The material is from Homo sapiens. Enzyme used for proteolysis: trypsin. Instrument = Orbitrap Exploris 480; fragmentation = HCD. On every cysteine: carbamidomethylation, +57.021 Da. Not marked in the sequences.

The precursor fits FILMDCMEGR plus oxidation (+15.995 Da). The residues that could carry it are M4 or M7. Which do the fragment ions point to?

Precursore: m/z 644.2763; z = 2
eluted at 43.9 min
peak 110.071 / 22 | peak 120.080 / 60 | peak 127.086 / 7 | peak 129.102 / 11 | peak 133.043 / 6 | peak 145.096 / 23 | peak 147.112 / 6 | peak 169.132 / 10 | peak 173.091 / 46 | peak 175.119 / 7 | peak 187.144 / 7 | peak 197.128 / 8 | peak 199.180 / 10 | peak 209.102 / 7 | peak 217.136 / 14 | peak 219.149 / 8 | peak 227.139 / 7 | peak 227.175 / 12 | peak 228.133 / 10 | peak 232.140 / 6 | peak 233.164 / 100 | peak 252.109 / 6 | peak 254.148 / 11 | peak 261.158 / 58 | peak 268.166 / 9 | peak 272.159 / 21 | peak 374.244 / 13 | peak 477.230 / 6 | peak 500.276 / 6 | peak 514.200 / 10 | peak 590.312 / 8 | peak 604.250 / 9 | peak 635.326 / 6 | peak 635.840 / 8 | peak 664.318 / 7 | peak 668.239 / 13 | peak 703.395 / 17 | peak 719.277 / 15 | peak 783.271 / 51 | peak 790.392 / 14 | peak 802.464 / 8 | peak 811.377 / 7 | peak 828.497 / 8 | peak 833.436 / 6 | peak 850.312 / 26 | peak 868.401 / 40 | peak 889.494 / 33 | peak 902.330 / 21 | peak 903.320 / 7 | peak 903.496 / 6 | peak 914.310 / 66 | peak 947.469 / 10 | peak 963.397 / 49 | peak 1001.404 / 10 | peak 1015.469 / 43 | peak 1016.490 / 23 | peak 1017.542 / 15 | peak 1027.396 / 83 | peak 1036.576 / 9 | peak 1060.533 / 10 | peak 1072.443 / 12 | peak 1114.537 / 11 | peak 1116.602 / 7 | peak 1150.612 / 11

M7 bears the modification, and the peptide is FILMDCM(ox)EGR. The site that agrees with y5 at 668.239 and y6 at 783.271 is M7 and not M4.

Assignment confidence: confident, 99%
Matched peaks:
233.164 a2
1027.396 y8
914.310 y7
120.080 immonium F
261.158 b2
783.271 y6
963.397 y8-CH4SO
850.312 y7-CH4SO
719.277 y6-CH4SO
374.244 b3
668.239 y5
514.200 y8^2
604.250 y5-CH4SO
175.119 y1
133.043 immonium C(cam)
232.140 y2
Probable co-eluting peptide: TAVFGFETSEAK, 2+, precursor 643.82. Ions: y1 147.112, b2 173.091, b3 272.159, y7 811.377, y8 868.401, y9 1015.469, y10 1114.537